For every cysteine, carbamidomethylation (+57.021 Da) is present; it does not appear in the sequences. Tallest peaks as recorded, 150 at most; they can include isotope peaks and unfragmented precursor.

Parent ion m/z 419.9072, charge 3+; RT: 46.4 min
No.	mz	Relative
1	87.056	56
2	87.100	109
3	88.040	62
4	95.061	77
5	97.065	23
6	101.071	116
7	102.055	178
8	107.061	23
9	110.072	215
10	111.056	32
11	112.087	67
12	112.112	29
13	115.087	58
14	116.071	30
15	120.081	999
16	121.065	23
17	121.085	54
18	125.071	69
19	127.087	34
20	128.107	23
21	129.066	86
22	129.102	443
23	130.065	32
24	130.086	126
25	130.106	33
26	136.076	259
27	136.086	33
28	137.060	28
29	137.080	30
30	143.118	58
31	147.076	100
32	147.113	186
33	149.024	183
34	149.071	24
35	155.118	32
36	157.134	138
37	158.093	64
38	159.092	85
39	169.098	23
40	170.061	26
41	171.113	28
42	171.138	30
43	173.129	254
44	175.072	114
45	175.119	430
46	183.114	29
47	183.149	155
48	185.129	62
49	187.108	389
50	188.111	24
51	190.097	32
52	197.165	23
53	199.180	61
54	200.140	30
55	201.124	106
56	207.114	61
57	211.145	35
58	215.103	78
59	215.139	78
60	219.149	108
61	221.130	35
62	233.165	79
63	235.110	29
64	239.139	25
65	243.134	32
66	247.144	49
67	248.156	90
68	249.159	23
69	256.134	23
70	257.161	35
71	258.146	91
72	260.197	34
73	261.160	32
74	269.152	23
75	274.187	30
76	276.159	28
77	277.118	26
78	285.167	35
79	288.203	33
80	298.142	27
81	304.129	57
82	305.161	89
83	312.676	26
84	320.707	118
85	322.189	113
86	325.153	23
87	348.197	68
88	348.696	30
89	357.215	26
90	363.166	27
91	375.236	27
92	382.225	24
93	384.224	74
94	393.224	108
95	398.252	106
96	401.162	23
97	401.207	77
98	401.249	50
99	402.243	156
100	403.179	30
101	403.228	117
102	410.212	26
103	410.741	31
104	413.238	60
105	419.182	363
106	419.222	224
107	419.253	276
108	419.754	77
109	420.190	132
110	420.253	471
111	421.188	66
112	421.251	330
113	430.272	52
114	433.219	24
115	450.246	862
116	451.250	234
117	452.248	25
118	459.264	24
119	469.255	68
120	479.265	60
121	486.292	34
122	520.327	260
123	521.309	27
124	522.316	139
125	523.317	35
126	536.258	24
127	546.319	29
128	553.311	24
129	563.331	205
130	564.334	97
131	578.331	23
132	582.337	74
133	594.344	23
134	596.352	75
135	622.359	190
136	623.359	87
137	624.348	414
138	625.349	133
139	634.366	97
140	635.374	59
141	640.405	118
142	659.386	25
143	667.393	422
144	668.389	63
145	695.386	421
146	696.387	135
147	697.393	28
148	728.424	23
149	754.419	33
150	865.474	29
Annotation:
y1 +R 175.12
y2 +F 322.19
y3 +A 393.22
y4 +G 450.25
y5 +L 563.33
y6 +A 634.37
b2 +AG 129.07
b3 +R 285.17
b4 +L 398.25
b5 2+ +P 248.16
b6 +E 624.35
b6 2+ 312.68
b7 +A 695.39
b7 2+ 348.20
y1-NH3 158.09
y2-NH3 305.16
y4-NH3 433.22
b2-H2O 111.06
a2 101.07
a6 596.35
a7 667.39
int. PEA 298.14
imm(E) 102.06
imm(R-NH3) 112.09
imm(F) 120.08
imm(F) isotope 121.09
b7 2+ isotope 348.70
y4 isotope 451.25
y5 isotope 564.33
b6 isotope 625.35
y6 isotope 635.37
b7 isotope 696.39
b7 2nd isotope 697.39
Shortlist:
* AGRLPEALGAFR - low, 50%
* AGRLPEAIGAFR - low, 50%
The sequence fits with Ile and with Leu.
Neutral mass: 1256.700 Da

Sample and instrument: The study covers Homo sapiens and Mus musculus. Recorded for this sample: strain: hiPSC-derived induced neurons; material: induced neurons; time: 3 weeks; extract: postsynaptic density fraction. Protease for the digest: trypsin. Acquired on Q Exactive with HCD.